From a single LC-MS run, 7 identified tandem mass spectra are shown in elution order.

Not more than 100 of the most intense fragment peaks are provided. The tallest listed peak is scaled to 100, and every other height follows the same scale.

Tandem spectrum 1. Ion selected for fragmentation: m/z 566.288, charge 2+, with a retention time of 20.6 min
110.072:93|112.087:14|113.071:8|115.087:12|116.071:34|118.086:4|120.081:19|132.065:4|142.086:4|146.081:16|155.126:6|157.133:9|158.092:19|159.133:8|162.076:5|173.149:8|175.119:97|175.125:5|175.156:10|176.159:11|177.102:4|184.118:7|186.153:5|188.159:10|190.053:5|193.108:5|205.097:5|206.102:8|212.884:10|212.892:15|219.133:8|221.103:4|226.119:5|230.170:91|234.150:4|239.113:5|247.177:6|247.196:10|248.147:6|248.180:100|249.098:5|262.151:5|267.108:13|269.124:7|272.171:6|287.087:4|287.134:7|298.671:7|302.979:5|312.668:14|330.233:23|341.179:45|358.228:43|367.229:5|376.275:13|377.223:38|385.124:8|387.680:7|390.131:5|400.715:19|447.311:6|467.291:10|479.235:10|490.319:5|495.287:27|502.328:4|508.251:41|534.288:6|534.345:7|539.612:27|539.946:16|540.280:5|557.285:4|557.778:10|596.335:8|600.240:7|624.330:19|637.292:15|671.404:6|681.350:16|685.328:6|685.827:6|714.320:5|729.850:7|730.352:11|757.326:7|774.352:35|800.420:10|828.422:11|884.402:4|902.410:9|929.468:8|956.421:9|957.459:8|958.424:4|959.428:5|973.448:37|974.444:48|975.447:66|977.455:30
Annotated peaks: 175.119 y1; 508.251 y4; 637.292 y5; 774.352 y6; 387.680 y6++; 358.228 b1; 495.287 b2; 624.330 b3; 681.350 b4; 341.179 b4++; 828.422 b5; 957.459 b6; 479.235 b6++; 158.092 y1-NH3; 287.134 y2-NH3; 757.326 y6-NH3; 330.233 a1; 467.291 a2; 596.335 a3; 800.420 a5; 929.468 a6; 557.285 p-H2O++; 557.778 p-NH3++; 110.072 imm H; 112.087 imm R-NH3; 120.081 imm F; 230.170 cleaved tag
Best candidate: (+229.16)-QHEGFER (confidence 99%)
Modifications: a TMT 6/10/11-plex tag on the N-terminus; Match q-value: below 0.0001; Protein match: Spectrin alpha, erythrocytic 1 (SPTA1, F6ZK25)

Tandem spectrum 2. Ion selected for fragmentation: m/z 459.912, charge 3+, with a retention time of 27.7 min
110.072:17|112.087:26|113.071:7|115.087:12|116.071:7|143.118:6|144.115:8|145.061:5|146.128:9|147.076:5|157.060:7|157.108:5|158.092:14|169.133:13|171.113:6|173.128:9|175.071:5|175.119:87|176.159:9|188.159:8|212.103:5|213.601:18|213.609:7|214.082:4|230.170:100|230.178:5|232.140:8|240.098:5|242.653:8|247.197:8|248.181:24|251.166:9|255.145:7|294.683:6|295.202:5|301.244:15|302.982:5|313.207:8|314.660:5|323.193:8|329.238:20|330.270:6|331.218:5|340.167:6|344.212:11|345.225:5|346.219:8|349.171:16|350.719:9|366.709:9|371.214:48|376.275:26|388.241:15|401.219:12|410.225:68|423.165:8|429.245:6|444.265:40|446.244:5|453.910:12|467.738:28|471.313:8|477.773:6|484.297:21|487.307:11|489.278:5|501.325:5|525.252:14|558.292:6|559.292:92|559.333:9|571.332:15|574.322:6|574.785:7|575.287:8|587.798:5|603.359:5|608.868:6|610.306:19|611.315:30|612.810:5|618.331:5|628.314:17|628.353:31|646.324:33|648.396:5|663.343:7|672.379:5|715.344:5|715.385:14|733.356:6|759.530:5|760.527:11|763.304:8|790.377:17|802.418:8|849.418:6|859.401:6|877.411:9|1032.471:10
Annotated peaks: 175.119 y1; 331.218 y2; 388.241 y3; 501.325 y4; 251.166 y4++; 294.683 y5++; 323.193 y6++; 366.709 y7++; 410.225 y8++; 467.738 y9++; 525.252 y10++; 329.238 b1; 444.265 b2; 559.292 b3; 646.324 b4; 733.356 b5; 790.377 b6; 877.411 b7; 157.108 y1-H2O; 158.092 y1-NH3; 313.207 y2-H2O; 371.214 y3-NH3; 484.297 y4-NH3; 242.653 y4-NH3++; 571.332 y5-NH3; 628.353 y6-NH3; 715.385 y7-NH3; 802.418 y8-NH3; 401.219 y8-H2O++; 1032.471 y10-NH3; 628.314 b4-H2O; 715.344 b5-H2O; 859.401 b7-H2O; 301.244 a1; 618.331 a4; 849.418 a7; 453.910 p-H2O+++; 143.118 IG-CO internal; 145.061 SG internal; 147.076 SS-CO internal; 157.060 SS-H2O internal; 171.113 IG internal; 175.071 SS internal; 112.087 imm R-NH3; 230.170 cleaved tag
Best candidate: (+229.16)-VDDSSGSIGRR (confidence 99%)
Modifications: a TMT 6/10/11-plex tag on the N-terminus; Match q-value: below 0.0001

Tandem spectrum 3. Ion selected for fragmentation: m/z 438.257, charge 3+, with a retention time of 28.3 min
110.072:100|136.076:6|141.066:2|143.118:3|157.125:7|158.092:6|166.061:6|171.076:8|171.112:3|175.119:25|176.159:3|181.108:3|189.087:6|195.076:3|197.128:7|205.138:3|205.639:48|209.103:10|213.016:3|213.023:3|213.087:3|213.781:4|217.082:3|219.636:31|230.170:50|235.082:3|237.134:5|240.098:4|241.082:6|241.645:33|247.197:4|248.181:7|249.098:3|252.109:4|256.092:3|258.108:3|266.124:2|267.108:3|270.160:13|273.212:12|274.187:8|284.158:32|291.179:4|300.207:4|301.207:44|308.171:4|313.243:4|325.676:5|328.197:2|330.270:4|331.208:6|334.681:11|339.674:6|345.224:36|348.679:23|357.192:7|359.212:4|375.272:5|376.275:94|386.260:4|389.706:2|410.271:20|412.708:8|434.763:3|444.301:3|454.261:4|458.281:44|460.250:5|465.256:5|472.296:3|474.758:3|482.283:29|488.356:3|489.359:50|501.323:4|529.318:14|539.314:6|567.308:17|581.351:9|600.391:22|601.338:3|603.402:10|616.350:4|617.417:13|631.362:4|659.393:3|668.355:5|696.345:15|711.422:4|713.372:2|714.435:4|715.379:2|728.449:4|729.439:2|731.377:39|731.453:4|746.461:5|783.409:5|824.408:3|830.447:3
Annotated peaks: 376.275 y1; 489.359 y2; 617.417 y3; 746.461 y4; 301.207 b1; 219.636 b2++; 567.308 b3; 284.158 b3++; 696.345 b4; 348.679 b4++; 824.408 b5; 412.708 b5++; 600.391 y3-NH3; 728.449 y4-H2O; 729.439 y4-NH3; 339.674 b4-H2O++; 460.250 b6-H2O++; 273.212 a1; 410.271 a2; 539.314 a3; 668.355 a4; 240.098 EQ-H2O internal; 249.098 HE-H2O internal; 258.108 EQ internal; 267.108 HE internal; 110.072 imm H; 230.170 cleaved tag
Best candidate: (+229.16)-AHEEQLK(+229.16) (confidence 99%)
Modifications: a TMT 6/10/11-plex tag on the N-terminus and a TMT 6/10/11-plex tag on K7; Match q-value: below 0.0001; Protein match: Plectin (PLEC, A0A9L0RSR0)

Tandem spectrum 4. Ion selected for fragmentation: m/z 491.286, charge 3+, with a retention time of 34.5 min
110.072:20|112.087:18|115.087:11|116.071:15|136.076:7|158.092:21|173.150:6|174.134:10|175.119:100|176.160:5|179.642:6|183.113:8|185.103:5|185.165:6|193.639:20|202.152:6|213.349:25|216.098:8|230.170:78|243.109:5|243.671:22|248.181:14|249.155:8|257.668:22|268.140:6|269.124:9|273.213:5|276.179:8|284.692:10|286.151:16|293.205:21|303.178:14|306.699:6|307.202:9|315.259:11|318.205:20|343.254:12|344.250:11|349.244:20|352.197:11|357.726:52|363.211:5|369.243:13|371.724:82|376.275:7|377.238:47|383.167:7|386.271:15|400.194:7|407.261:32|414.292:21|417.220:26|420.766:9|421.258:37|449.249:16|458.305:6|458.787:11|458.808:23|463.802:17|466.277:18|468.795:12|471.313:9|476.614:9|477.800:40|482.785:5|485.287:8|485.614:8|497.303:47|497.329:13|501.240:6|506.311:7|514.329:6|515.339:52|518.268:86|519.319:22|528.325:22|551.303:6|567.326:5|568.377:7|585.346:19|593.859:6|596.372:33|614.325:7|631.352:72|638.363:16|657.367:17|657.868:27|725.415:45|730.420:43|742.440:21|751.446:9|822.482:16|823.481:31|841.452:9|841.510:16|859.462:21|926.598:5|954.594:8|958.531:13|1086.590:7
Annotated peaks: 175.119 y1; 303.178 y2; 417.220 y3; 518.268 y4; 631.352 y5; 730.420 y6; 859.462 y7; 958.531 y8; 1086.590 y9; 386.271 b1; 193.639 b1++; 514.329 b2; 257.668 b2++; 307.202 b3++; 742.440 b4; 371.724 b4++; 841.510 b5; 421.258 b5++; 954.594 b6; 477.800 b6++; 528.325 b7++; 585.346 b8++; 158.092 y1-NH3; 286.151 y2-NH3; 400.194 y3-NH3; 501.240 y4-NH3; 614.325 y5-NH3; 841.452 y7-H2O; 497.303 b2-NH3; 249.155 b2-NH3++; 596.372 b3-NH3; 725.415 b4-NH3; 363.211 b4-NH3++; 468.795 b6-H2O++; 519.319 b7-H2O++; 926.598 a6; 485.287 p-H2O+++; 485.614 p-NH3+++; 216.098 TN internal; 243.109 NQ internal; 112.087 imm R-NH3; 230.170 cleaved tag
Best candidate: (+229.16)-RQVEVLTNQR (confidence 99%)
Modifications: a TMT 6/10/11-plex tag on the N-terminus; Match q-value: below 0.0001; Protein match: Desmin (DES, A0A3Q2H6B4)

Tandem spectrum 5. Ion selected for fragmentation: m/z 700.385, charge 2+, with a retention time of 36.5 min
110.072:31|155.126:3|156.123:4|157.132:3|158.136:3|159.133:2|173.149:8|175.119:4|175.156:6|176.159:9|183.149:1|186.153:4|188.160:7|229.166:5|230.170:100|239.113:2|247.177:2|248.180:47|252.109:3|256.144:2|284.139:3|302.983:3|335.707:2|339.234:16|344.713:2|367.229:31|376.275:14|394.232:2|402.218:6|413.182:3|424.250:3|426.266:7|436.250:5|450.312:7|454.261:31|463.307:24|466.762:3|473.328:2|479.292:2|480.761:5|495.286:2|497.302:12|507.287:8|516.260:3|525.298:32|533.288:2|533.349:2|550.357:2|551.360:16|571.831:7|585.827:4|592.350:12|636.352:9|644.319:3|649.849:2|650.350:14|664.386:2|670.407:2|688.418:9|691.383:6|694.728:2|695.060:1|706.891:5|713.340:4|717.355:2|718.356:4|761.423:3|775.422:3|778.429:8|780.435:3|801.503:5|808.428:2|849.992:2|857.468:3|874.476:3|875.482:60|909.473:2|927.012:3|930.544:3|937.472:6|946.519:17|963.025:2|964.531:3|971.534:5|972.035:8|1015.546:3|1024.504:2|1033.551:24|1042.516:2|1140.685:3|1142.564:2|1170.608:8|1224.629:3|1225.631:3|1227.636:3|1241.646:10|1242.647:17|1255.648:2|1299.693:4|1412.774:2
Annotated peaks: 376.275 y1; 463.307 y2; 592.350 y3; 778.429 y4; 875.482 y5; 946.519 y6; 1033.551 y7; 367.229 b1; 454.261 b2; 525.298 b3; 808.428 b5; 937.472 b6; 1024.504 b7; 857.468 y5-H2O; 1015.546 y7-H2O; 436.250 b2-H2O; 507.287 b3-H2O; 339.234 a1; 426.266 a2; 497.302 a3; 780.435 a5; 909.473 a6; 691.383 p-H2O++; 256.144 PW-CO internal; 284.139 PW internal; 413.182 PWE internal; 110.072 imm H; 230.170 cleaved tag
Best candidate: (+229.16)-HSAPWESK(+229.16) (confidence 99%)
Modifications: a TMT 6/10/11-plex tag on the N-terminus and a TMT 6/10/11-plex tag on K8; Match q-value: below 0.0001

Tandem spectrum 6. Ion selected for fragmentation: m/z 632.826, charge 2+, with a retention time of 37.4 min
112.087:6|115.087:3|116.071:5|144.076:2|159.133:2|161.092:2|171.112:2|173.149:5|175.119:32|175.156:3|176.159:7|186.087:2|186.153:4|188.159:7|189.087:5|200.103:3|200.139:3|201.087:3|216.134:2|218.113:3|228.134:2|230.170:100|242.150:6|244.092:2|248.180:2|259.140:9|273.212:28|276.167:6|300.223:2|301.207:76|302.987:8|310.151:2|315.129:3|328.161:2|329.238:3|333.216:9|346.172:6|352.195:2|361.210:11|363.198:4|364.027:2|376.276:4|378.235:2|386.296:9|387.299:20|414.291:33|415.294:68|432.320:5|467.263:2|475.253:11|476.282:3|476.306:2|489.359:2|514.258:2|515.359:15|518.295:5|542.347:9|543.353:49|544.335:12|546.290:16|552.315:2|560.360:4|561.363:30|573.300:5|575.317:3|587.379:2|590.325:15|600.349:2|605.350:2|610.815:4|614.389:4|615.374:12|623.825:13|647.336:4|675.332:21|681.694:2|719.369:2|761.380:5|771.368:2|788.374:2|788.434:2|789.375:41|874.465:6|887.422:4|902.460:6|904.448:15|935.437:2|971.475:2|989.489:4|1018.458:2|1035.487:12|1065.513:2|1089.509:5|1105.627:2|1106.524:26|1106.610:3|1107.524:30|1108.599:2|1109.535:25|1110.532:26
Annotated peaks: 175.119 y1; 276.167 y2; 363.198 y3; 476.282 y4; 590.325 y5; 719.369 y6; 904.448 y8; 361.210 b1; 475.253 b2; 546.290 b3; 675.332 b4; 789.375 b5; 902.460 b6; 989.489 b7; 259.140 y2-NH3; 346.172 y3-NH3; 573.300 y5-NH3; 887.422 y8-NH3; 771.368 b5-H2O; 971.475 b7-H2O; 333.216 a1; 518.295 a3; 647.336 a4; 761.380 a5; 874.465 a6; 623.825 p-H2O++; 315.129 NAE internal; 112.087 imm R-NH3; 230.170 cleaved tag
Best candidate: (+229.16)-MNAENISTR (confidence 99%)
Modifications: a TMT 6/10/11-plex tag on the N-terminus; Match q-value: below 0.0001; Protein match: Nebulin (NEB, F6U1P4)

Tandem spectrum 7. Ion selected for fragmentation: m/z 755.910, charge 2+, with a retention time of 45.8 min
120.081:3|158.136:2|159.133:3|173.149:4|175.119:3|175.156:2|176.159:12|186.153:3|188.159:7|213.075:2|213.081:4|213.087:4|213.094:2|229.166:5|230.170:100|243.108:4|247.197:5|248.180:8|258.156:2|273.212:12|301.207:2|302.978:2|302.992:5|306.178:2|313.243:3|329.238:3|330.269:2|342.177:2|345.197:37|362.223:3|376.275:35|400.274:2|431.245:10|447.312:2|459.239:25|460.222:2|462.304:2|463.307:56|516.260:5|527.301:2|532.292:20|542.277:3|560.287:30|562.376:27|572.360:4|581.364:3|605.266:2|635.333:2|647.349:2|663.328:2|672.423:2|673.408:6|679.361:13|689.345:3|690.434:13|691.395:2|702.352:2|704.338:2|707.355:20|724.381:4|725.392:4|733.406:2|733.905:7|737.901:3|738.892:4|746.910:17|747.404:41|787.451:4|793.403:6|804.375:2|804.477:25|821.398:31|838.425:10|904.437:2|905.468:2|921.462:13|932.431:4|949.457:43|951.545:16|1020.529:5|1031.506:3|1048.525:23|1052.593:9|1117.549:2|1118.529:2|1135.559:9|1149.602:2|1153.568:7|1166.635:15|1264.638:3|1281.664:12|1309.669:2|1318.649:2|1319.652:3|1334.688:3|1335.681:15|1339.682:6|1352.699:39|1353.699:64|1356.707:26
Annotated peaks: 376.275 y1; 463.307 y2; 562.376 y3; 690.434 y4; 804.477 y5; 951.545 y6; 1052.593 y7; 1166.635 y8; 345.197 b1; 459.239 b2; 560.287 b3; 707.355 b4; 821.398 b5; 949.457 b6; 1048.525 b7; 1135.559 b8; 672.423 y4-H2O; 673.408 y4-NH3; 787.451 y5-NH3; 1149.602 y8-NH3; 542.277 b3-H2O; 689.345 b4-H2O; 804.375 b5-NH3; 932.431 b6-NH3; 1031.506 b7-NH3; 1117.549 b8-H2O; 1118.529 b8-NH3; 431.245 a2; 532.292 a3; 679.361 a4; 793.403 a5; 921.462 a6; 1020.529 a7; 746.910 p-H2O++; 747.404 p-NH3++; 243.108 NQ internal; 342.177 NQV internal; 120.081 imm F; 230.170 cleaved tag
Best candidate: (+229.16)-DNTFNQVSK(+229.16) (confidence 99%)
Modifications: a TMT 6/10/11-plex tag on the N-terminus and a TMT 6/10/11-plex tag on K9; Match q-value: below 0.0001; Protein match: Fibrinogen alpha chain (FGA, A0A3Q2HTG2)

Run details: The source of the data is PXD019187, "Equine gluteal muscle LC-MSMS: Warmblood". The sample was taken from Equus caballus. The study asks which molecular changes drive myofibrillar myopathy (MFM) in Warmblood horses. Gluteus medius biopsies from 5 MFM and 4 control Warmblood horses were profiled by TMT10 quantitative proteomics alongside a separate mRNA-seq dataset. The sample: strain: Warmblood; material: gluteus medius muscle; mixed groups: myofibrillar myopathy and control horses in one TMT10 set; extract: RIPA buffer protein extract, tryptic peptides. Proteins were digested with trypsin. Analysis was carried out on Q Exactive HF.